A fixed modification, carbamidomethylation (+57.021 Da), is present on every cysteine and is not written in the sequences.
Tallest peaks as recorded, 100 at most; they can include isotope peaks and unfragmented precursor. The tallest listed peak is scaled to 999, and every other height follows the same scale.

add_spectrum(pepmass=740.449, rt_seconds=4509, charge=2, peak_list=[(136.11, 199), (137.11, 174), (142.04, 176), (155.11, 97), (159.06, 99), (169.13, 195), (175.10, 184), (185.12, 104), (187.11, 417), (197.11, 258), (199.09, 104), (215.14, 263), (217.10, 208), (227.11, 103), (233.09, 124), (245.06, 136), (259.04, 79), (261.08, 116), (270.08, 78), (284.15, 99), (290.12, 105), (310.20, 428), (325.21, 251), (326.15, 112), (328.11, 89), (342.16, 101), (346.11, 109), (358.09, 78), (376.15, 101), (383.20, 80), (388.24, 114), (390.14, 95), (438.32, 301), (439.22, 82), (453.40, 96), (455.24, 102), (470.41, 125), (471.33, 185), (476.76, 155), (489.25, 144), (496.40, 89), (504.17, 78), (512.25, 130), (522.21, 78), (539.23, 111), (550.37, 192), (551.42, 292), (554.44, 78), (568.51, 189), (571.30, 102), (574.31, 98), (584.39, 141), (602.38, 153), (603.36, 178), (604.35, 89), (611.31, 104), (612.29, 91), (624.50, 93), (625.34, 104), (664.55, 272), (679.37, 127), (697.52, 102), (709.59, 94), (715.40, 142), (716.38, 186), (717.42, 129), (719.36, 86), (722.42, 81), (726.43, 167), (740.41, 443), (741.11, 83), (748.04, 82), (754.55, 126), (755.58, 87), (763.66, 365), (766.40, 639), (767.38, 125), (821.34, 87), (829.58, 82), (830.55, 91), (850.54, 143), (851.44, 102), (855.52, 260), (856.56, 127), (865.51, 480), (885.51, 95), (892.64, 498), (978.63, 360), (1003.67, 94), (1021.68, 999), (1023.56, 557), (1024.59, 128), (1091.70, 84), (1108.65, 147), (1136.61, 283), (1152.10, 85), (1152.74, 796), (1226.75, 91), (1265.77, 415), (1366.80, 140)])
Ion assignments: 155.11 = y1+ +K[Label:13C(6)15N(2)], 325.21 = y3+ +GL, 438.32 = y4+ +L, 551.42 = y5+ +L, 664.55 = y6+ +L, 763.66 = y7+ +V, 892.64 = y8+ +E, 1021.68 = y9+ +E, 1152.74 = y10+ +M, 1265.77 = y11+ +L, 1366.80 = y12+ +T, 215.14 = b2+ +LT, 328.11 = b3+ +L, 1003.67 = y9-H2O+, 197.11 = b2-H2O+, 310.20 = b3-H2O+, 187.11 = a2+, 439.22 = y4+ isotope
Suggested sequence: LTLMEEVLLLGLK[Label:13C(6)15N(2)] [firm]
PTMs: a heavy SILAC label on K13
Monoisotopic mass: 1478.8873 Da
Share of listed intensity explained: 34%
Bond coverage: 11 of 12
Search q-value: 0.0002
Order taken from the database: G11-L12

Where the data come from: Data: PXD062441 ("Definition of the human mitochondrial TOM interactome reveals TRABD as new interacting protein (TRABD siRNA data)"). The specimen is from Homo sapiens. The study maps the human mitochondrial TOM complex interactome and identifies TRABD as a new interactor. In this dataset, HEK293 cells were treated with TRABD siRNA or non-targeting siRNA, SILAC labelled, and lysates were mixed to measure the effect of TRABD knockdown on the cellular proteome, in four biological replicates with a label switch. Conditions of this sample: strain: HEK293 Flp-In T-REx; material: whole cell lysate; medium: SILAC DMEM high glucose with 10% dialyzed FBS; time: 72 h after siRNA transfection; silac mix: TRABD siRNA versus non-targeting siRNA. The sample was digested using trypsin. Mass spectrometer: Orbitrap Ascend. Fragmentation method: HCD. Expect fragment mass errors of up to 0.5 m/z.